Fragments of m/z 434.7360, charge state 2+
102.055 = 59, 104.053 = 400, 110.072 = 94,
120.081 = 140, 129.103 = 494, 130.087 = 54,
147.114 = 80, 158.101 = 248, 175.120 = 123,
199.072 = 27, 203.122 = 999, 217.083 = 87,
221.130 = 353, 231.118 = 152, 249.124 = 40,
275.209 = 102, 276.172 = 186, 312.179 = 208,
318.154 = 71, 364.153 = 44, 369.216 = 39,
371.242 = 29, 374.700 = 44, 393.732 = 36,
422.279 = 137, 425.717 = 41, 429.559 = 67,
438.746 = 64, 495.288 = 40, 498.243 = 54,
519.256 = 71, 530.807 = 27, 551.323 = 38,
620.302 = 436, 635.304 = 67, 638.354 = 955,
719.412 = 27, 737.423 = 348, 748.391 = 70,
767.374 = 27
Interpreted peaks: 203.122: a(2)+, 638.354: y(5)+, 129.103: y(1)-H2O+, 104.053: immonium M, 737.423: y(6)+, 276.172: internal-FK, 231.118: b(2)+, 120.081: immonium F, 422.279: y(3)+, 275.209: y(2)+, 217.083: internal-SE, 147.114: y(1)+, 318.154: b(3)+, 102.055: immonium E, 130.087: y(1)-NH3+, 364.153: internal-SEF, 369.216: y(6)++, 551.323: y(4)+, 199.072: internal-SE-H2O, 719.412: y(6)-H2O+
Putative IDs:
* MVSEFKK - 0.99
PTMs: none; Elemental formula: C39H65N9O11S; Monoisotopic mass: 867.4524 Da; Precursor mass error: +5.8 ppm; Matched intensity: 67%; Cleavages seen: 6 of 6; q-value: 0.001; Precursor neutral mass: 867.457 Da; Cleavage: one end was not made by the enzyme; Order taken from the database: none

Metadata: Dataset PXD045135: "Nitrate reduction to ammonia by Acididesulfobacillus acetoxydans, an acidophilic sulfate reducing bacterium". organism=Acididesulfobacillus acetoxydans. Sample conditions: strain: DSM 29876; material: cells; medium: anoxic basal medium with glycerol and yeast extract; time: mid-exponential phase; treatment: nitrate as electron acceptor (20 mM nitrate). Proteins were digested with trypsin. Recorded with HCD fragmentation (instrument: Orbitrap Exploris 480).